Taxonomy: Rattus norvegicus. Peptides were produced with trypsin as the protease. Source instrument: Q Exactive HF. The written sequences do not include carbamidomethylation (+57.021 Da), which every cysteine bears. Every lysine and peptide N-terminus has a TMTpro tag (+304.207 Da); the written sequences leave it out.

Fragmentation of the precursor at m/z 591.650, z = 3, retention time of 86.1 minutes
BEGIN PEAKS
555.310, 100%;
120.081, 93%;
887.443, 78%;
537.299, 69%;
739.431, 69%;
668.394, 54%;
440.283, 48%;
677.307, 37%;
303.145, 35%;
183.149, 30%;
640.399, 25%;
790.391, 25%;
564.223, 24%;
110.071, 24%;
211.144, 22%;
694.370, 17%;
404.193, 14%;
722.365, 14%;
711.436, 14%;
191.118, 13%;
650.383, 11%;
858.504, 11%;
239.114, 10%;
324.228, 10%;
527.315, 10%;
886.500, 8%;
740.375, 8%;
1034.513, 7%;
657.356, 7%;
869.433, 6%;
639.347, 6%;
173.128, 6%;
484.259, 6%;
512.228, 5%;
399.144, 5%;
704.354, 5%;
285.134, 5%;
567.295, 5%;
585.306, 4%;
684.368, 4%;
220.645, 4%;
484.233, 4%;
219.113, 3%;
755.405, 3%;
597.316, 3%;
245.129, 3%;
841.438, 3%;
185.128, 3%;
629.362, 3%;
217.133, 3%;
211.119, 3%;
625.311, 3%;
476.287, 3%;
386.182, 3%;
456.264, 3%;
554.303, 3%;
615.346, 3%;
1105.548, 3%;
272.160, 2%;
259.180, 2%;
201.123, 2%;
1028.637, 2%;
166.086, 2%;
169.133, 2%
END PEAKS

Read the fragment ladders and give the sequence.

Precursor neutral mass is 1771.928 Da (m/z 591.650, charge state 3+).

The y series goes from the C-terminus, and its starting value is water plus a proton (19.018):
y1 166.086: +147.068 = F
y2 303.145: +137.059 = H
y3 404.193: +101.048 = T
y4 564.223: +160.030 = C(+57.02)
y5 677.307: +113.084 = L/I
y6 790.391: +113.084 = L/I
y7 887.443: +97.052 = P
y8 1034.513: +147.070 = F
y9 1105.548: +71.035 = A
From the last y ion to the whole peptide (MH+): 667.39 = an unread stretch

b ladder from the N-terminus, baseline proton = 1.007:
b2 555.310: +554.303 = possibly S + Y, after taking off the terminal +304.21
b3 668.394: +113.084 = L/I
b4 739.431: +71.037 = A
b5 886.500: +147.069 = F

The steps fix <gap 554.303>LAFPLLCTHF, where a mass stands for residues that they leave open. I and L are not distinguished.

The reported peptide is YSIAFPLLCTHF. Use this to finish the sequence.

Gap 554.303 -> (tmtpro)-YS (554.303)
Total: 1771.929 Da calculated, 1771.928 Da from the precursor.

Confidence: 99%
Peak labels:
- H immonium, 110.07
- F immonium, 120.08
- y1, 166.09
- int SI-CO, 173.13
- int PL-CO, 183.15
- int IA, 185.13
- int AF-CO, 191.12
- int SI, 201.12
- int TH-CO, 211.12
- int PL, 211.14
- int FP-CO, 217.13
- int AF, 219.11
- int TH, 239.11
- int FP, 245.13
- int SIA, 272.16
- y2-H2O, 285.13
- y2, 303.15
- int PLL, 324.23
- y3-H2O, 386.18
- int CTH, 399.14
- y3, 404.19
- a1, 440.28
- int PLLC, 484.26
- int LCTH, 512.23
- a2, 527.32
- b2-H2O, 537.30
- b2, 555.31
- y4, 564.22
- int PLLCT, 585.31
- a3, 640.40
- b3-H2O, 650.38
- b3, 668.39
- y5, 677.31
- a4, 711.44
- int PLLCTH, 722.37
- b4, 739.43
- y6, 790.39
- a5, 858.50
- y7-H2O, 869.43
- b5, 886.50
- y7, 887.44
- y8, 1034.51
- y9, 1105.55